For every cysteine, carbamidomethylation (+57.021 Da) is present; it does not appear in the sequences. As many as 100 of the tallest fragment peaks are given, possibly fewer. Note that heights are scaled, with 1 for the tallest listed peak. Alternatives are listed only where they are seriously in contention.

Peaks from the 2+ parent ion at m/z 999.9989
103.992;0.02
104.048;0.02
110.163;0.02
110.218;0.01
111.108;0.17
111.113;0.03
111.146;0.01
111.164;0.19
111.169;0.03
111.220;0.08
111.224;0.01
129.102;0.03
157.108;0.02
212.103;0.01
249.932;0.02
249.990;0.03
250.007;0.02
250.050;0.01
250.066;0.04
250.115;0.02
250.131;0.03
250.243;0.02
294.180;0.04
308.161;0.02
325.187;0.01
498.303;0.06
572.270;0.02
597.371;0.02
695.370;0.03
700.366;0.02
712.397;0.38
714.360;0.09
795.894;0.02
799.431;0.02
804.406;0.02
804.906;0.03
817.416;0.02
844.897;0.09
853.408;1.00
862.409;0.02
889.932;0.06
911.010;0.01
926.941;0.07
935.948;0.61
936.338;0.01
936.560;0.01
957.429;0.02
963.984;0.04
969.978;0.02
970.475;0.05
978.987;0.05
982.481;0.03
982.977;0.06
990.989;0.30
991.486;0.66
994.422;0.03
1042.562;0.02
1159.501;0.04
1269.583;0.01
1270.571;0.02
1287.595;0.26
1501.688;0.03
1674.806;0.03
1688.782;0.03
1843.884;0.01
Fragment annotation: y1-H2O at 129.102; y2 at 294.180; b4 at 498.303; y4 at 572.270; b5 at 597.371; b6-NH3 at 695.370; b6 at 712.397; b12^2 at 714.360; b13^2 at 795.894; b7 at 799.431; b14-NH3^2 at 844.897; b14^2 at 853.408; b15^2 at 926.941; y7 at 957.429; parent-H2O^2 at 990.989; parent-NH3^2 at 991.486; b9 at 1042.562; y10-H2O at 1269.583; y10-NH3 at 1270.571; y10 at 1287.595; y12 at 1501.688; b14-NH3 at 1688.782
Best candidate: RLVEVDSSRQQEYDFK
Certainty: 0.99
Chemical formula: C86H135N25O30
Theoretical neutral mass: 1997.9807 Da
Precursor error: +1.3 ppm
Share of listed intensity explained: 61%
Bond coverage: 9 of 15
Protein match: Lamin-B2 (LMNB2, Q03252)
Protein positions: 240-255
Protein's organism: Homo sapiens
Precursor neutral mass: 1997.983 Da

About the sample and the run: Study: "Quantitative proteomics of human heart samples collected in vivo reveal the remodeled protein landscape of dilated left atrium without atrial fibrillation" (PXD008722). The sample was sourced from Homo sapiens. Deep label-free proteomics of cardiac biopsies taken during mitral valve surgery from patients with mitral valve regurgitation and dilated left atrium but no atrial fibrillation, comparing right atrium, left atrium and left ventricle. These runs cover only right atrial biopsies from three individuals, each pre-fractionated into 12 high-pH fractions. Recorded for this sample: material: right atrium biopsy; clinical group: mitral valve regurgitation; fraction: 2. enzyme=trypsin. For these measurements the instrument was Q Exactive and fragmentation was done by HCD.